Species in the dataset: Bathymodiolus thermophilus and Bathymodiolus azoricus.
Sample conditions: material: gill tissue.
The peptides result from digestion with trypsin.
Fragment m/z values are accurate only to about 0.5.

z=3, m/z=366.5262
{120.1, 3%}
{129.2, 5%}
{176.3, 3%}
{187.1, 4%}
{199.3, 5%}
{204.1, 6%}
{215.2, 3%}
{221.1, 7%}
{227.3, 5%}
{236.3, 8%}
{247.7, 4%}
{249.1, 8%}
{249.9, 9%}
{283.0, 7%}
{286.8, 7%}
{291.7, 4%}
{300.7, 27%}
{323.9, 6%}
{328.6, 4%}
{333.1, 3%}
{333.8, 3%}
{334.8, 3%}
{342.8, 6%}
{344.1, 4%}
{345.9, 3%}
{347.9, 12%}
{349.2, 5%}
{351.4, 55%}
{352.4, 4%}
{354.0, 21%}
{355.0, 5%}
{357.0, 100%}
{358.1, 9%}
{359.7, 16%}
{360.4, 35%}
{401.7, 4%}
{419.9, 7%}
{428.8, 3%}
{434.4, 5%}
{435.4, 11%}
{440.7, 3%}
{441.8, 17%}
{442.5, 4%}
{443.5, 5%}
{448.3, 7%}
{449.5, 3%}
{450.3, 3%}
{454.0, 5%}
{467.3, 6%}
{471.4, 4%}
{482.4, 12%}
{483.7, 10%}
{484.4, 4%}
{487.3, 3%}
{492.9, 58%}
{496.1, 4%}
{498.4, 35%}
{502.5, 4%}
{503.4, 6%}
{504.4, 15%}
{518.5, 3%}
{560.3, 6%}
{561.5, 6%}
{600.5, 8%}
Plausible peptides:
  IKNDEFFGK 95%
Modifications: none
Calculated mass: 1096.5553 Da
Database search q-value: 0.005
Neutral mass: 1096.557 Da
Order taken from the database: K2-D4, F7-K9
Assigned peaks: {"F immonium": 120.1, "b4(2+)": 236.3, "y4(2+)": 249.9, "b5(2+)": 300.7, "y3": 351.4, "y3 iso1": 352.4, "b4": 471.4, "y8(2+)": 492.9, "y4": 498.4, "b5": 600.5}